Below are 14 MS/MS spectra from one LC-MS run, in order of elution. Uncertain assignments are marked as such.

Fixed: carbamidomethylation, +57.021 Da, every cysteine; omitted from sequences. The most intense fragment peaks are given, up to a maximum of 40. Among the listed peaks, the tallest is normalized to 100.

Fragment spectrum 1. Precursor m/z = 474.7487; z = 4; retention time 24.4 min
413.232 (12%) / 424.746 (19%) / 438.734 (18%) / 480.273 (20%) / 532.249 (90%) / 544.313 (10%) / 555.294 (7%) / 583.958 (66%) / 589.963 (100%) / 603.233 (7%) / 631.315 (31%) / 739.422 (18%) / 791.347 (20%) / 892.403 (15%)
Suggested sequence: KPARLPGFHTCVGGGGER 0.90
Modified residues: only the fixed ones
Precursor mass error: +3.8 ppm
Cleavages seen: 5 of 17
Order not fixed by the main ion series: P2-H9, G13-R18
Ions assigned: 532.249 (y6), 544.313 (b10-H2O^2), 589.963 (y17^3), 631.315 (y7), 791.347 (y8), 892.403 (y9)

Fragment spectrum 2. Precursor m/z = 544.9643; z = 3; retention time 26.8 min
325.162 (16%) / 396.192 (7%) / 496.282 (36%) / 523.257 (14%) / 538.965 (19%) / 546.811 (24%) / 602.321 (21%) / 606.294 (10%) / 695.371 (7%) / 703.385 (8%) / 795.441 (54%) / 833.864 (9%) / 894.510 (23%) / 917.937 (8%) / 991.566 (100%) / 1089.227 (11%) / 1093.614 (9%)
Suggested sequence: QVNAQTPVSYRLEK 0.90
Modified residues: none
Precursor mass error: +4.9 ppm
Cleavages seen: 5 of 13
Order not fixed by the main ion series: Q1-V2, N3-Q5, S9-K14
Ions assigned: 396.192 (b4-NH3), 496.282 (y8^2), 538.965 (precursor-H2O^3), 546.811 (y9^2), 602.321 (y10-NH3^2), 703.385 (y12^2), 795.441 (y6), 894.510 (y7), 991.566 (y8)

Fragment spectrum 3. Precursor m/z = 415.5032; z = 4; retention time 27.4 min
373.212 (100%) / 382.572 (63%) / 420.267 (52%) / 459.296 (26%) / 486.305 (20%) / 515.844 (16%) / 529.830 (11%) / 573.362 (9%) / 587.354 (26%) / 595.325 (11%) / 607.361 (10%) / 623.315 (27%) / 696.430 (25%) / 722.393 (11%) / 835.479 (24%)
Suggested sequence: DLKEHVIKPIIPEK 0.90
Modified residues: none
Precursor mass error: +4.2 ppm
Cleavages seen: 6 of 13
Order not fixed by the main ion series: D1-H5, P9-I10, P12-K14
Ions assigned: 373.212 (y3), 486.305 (y4), 587.354 (b10^2), 595.325 (a5), 623.315 (b5), 696.430 (y6), 722.393 (b6), 835.479 (b7)

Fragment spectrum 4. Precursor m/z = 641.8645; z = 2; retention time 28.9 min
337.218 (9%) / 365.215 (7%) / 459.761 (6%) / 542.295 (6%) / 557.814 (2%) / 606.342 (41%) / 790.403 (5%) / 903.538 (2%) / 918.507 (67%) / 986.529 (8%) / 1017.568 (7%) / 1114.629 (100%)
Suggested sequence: APPVPFEEIRK 0.90
Modified residues: none
Precursor mass error: +4.9 ppm
Cleavages seen: 4 of 10
Order not fixed by the main ion series: P5-K11
Ions assigned: 365.215 (b4), 459.761 (y7^2), 557.814 (y9^2), 606.342 (y10^2), 918.507 (y7), 1017.568 (y8), 1114.629 (y9)

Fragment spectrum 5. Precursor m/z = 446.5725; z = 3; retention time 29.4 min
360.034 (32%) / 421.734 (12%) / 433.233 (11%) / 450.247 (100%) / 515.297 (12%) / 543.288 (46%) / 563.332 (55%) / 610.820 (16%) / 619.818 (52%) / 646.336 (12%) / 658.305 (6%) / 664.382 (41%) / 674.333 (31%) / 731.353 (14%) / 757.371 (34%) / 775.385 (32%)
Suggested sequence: VGRTEMTLFQR 0.99
Modified residues: none
Precursor mass error: +2.6 ppm
Cleavages seen: 5 of 10
Order not fixed by the main ion series: G2-E5, F9-R11
Ions assigned: 450.247 (y3), 515.297 (a5), 543.288 (b5), 563.332 (y4), 610.820 (y10-H2O^2), 619.818 (y10^2), 646.336 (a6), 664.382 (y5), 674.333 (b6), 757.371 (b7-H2O), 775.385 (b7)

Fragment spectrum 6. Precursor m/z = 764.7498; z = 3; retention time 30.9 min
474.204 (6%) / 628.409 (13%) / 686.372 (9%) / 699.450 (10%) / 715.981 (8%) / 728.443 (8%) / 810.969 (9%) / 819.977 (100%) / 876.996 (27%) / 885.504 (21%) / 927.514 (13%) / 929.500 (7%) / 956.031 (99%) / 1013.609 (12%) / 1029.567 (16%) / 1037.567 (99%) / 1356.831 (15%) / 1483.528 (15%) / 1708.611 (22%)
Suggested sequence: AFYGTNPADTKLKADAPGLITK 0.90
Modified residues: none
Precursor mass error: +5.0 ppm
Cleavages seen: 9 of 21
Order not fixed by the main ion series: A1-F2, P7-L12, A14-D15, P17-K22
Ions assigned: 628.409 (y6), 699.450 (y7), 810.969 (y16-H2O^2), 819.977 (y16^2), 876.996 (y17^2), 885.504 (y9), 927.514 (y18^2), 956.031 (y19^2), 1013.609 (y10), 1037.567 (y20^2)

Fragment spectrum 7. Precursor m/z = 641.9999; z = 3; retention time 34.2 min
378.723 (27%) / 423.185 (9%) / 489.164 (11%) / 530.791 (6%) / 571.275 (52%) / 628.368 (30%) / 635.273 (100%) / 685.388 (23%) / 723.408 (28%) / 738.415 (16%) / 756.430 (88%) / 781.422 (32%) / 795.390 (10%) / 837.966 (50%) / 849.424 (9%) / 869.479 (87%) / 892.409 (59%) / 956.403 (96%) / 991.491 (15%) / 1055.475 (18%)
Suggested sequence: ALKDSIQIVSSFPDM[Oxidation]EK 0.90
Modified residues: oxidation on M15
Precursor mass error: +6.2 ppm
Cleavages seen: 6 of 16
Order not fixed by the main ion series: A1-I6, S10-F12, P13-D14, M15-K17
Ions assigned: 378.723 (b7^2), 423.185 (y3), 489.164 (internal PDM[Oxidation]E), 571.275 (y5-CH4SO), 628.368 (b6), 635.273 (y5), 738.415 (b7-H2O), 756.430 (b7), 892.409 (y8-CH4SO), 956.403 (y8), 1055.475 (y9)

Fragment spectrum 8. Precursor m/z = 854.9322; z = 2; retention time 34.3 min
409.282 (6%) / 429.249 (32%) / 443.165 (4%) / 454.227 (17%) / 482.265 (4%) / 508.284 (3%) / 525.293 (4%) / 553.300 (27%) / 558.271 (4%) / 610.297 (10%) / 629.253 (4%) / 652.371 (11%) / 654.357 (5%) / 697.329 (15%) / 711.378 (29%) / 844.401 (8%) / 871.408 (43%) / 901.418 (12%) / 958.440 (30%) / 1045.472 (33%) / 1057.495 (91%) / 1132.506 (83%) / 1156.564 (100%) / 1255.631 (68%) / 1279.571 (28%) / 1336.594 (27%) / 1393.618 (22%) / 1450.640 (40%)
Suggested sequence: AGDPIVVWCGPQPNAK 0.90
Modified residues: only the fixed ones
Precursor mass error: +5.6 ppm
Cleavages seen: 7 of 15
Order not fixed by the main ion series: A1-I5, P11-Q12, P13-K16
Ions assigned: 409.282 (internal PIVV), 429.249 (y4), 454.227 (b5), 553.300 (b6), 652.371 (b7), 654.357 (y6), 711.378 (y7), 871.408 (y8), 1057.495 (y9), 1156.564 (y10), 1255.631 (y11)
Probably co-isolated: GSLGGGFSSGGFSGGSFSR, 2+, precursor 854.39. Ions: 610.297 (y6), 697.329 (y7), 844.401 (y8), 901.418 (y9), 958.440 (y10), 1045.472 (y11), 1132.506 (y12), 1279.571 (y13), 1336.594 (y14), 1393.618 (y15), 1450.640 (y16)

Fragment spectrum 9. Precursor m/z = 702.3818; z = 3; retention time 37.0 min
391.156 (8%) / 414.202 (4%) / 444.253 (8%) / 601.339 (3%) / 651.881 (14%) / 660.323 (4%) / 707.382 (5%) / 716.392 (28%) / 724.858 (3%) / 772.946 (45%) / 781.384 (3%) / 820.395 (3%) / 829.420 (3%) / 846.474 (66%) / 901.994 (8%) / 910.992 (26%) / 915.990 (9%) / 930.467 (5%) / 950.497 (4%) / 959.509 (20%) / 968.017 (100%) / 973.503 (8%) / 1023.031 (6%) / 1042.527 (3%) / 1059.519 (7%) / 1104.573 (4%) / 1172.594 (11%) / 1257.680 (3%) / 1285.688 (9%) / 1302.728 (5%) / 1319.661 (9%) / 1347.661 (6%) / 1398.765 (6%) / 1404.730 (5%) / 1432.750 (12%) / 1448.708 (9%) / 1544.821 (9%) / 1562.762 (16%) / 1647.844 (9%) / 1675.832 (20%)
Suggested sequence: AVNEFLETQRESITNIIK 0.90
Modified residues: none
Precursor mass error: +3.4 ppm
Cleavages seen: 7 of 17
Order not fixed by the main ion series: A1-V2, Q9-K18
Ions assigned: 414.202 (b4), 601.339 (y10^2), 651.881 (y11^2), 707.382 (y12-H2O^2), 716.392 (y12^2), 772.946 (y13^2), 846.474 (y14^2), 901.994 (y15-H2O^2), 910.992 (y15^2), 959.509 (y16-NH3^2), 968.017 (y16^2), 1285.688 (y11-NH3), 1302.728 (y11)

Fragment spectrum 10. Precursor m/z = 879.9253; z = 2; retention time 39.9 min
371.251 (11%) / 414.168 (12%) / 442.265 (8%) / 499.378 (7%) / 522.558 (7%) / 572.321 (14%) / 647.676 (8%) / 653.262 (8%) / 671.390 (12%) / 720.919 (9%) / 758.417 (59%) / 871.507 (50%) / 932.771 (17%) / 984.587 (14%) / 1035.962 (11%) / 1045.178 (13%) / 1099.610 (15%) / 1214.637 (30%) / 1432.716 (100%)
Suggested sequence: YYSMDDLLSVSNPVR 0.99
Modified residues: none
Precursor mass error: +3.8 ppm
Cleavages seen: 9 of 14
Order not fixed by the main ion series: S11-R15
Ions assigned: 414.168 (b3), 572.321 (y5), 671.390 (y6), 758.417 (y7), 871.507 (y8), 984.587 (y9), 1099.610 (y10), 1214.637 (y11), 1432.716 (y13)

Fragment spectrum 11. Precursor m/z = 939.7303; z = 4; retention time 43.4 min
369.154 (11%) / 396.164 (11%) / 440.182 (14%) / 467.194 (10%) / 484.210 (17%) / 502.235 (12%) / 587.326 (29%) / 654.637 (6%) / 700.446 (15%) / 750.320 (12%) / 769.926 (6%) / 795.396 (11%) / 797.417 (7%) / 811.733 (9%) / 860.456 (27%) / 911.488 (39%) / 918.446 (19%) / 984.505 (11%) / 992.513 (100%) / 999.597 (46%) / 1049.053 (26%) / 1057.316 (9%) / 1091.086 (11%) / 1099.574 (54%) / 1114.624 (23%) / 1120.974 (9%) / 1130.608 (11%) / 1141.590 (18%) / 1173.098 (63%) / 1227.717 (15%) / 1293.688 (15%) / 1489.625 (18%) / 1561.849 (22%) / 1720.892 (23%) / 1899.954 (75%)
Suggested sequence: QSQSAPLTVEEQIM[Oxidation]TIYTGTNGYLDGLEIGQVRK 0.90
Modified residues: oxidation on M14
Precursor mass error: +5.2 ppm
Cleavages seen: 12 of 33
Order not fixed by the main ion series: Q1-A5, P6-E11, Q12-I13, Y17-T18, G19-T20, N21-Y23, G26-E28, I29-K34
Ions assigned: 484.210 (b5-H2O), 502.235 (b5), 700.446 (y6), 795.396 (b8-H2O), 860.456 (y16^2), 992.513 (y18^2), 999.597 (y9), 1049.053 (y19^2), 1099.574 (y20^2), 1114.624 (y10), 1173.098 (y21^2), 1227.717 (y11), 1293.688 (y23^2), 1561.849 (y14)

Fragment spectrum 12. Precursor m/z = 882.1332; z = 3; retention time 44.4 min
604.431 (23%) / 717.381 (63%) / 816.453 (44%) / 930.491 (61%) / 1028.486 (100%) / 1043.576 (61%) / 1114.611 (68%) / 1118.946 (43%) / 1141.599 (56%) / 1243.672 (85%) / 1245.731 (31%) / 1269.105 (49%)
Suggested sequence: IIETAGENEALLFEALNVNDELVK 0.90
Modified residues: none
Precursor mass error: +5.1 ppm
Cleavages seen: 6 of 23
Order not fixed by the main ion series: I1-A10, L11-E14, N19-K24
Ions assigned: 717.381 (y6), 816.453 (y7), 930.491 (y8), 1028.486 (b10), 1043.576 (y9), 1114.611 (y10)

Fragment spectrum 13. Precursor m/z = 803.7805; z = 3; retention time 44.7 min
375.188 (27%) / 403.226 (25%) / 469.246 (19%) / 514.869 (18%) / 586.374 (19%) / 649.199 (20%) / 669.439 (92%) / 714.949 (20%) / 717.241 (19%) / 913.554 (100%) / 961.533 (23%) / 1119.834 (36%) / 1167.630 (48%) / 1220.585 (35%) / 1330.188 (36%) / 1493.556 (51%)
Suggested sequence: IFNLDLSHNLLTDPFPVLNVK 0.60; else anything else 0.40
Ions assigned: 669.439 (y6), 913.554 (y8), 961.533 (y17^2), 1167.630 (b10)

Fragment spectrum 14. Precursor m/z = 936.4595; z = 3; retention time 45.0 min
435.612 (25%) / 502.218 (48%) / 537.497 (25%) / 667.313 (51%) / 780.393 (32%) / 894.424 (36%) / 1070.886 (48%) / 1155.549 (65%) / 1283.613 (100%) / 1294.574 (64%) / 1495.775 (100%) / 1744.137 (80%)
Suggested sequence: SDLGEFPAPDPSVLVQNFNISDFNGK 0.90
Modified residues: none
Precursor mass error: +4.2 ppm
Cleavages seen: 7 of 25
Order not fixed by the main ion series: S1-E5, F6-V13, L14-V15, N17-F18, S21-K26
Ions assigned: 502.218 (b5), 667.313 (y6), 780.393 (y7), 894.424 (y8), 1155.549 (y10), 1283.613 (y11), 1495.775 (y13)

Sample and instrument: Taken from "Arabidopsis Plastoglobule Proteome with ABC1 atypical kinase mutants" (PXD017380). The sample under study is from Arabidopsis thaliana. Experimental condition: strain: Col-0; time: 2.5 weeks growth; medium: soil, 16 hour photoperiod. For digestion, trypsin was used. Mass spectrometer: Q Exactive.